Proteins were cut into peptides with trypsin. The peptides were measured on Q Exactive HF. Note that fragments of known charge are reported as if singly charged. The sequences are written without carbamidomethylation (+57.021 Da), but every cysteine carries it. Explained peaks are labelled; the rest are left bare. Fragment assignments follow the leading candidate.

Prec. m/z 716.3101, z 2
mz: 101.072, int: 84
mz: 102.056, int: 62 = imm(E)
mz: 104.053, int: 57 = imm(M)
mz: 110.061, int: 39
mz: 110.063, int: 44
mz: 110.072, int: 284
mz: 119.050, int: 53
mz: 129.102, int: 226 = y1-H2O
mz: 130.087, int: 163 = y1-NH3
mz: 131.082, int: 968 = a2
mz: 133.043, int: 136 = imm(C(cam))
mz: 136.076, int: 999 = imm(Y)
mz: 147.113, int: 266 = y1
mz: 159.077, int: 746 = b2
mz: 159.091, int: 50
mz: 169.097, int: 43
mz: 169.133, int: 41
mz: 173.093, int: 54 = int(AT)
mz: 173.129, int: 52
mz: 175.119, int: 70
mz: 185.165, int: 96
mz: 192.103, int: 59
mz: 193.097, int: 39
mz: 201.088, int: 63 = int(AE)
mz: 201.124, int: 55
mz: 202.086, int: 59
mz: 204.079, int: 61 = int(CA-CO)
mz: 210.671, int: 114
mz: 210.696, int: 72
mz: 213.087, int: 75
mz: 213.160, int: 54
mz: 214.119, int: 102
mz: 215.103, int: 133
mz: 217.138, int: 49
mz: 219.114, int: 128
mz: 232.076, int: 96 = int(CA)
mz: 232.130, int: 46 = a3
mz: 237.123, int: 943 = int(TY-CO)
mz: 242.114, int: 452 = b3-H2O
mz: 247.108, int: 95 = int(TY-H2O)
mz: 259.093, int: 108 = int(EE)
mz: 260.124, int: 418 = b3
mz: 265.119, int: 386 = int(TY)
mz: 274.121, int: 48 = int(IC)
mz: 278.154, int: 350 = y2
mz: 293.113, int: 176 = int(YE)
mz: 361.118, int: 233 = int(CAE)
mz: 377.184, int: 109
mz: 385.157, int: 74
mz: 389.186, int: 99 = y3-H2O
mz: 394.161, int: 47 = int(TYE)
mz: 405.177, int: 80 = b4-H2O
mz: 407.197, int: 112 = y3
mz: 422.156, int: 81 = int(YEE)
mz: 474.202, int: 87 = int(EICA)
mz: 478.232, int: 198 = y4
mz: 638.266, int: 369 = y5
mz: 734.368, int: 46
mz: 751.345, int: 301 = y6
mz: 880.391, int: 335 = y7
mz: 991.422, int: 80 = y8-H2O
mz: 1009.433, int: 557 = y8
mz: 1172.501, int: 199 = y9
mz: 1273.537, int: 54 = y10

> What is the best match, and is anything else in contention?
- SATYEEICAEMK: 99%

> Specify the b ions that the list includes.
b2 and b3.

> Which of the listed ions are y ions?
y1, y2, y3, y4, y5, y6, y7, y8, y9 and y10.

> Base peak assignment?
m/z 136.076 corresponds to imm(Y), i.e. the immonium ion of tyrosine.

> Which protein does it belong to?
Glyceraldehyde-3-phosphate dehydrogenase (gapA, Q0K700), residues 251 to 262.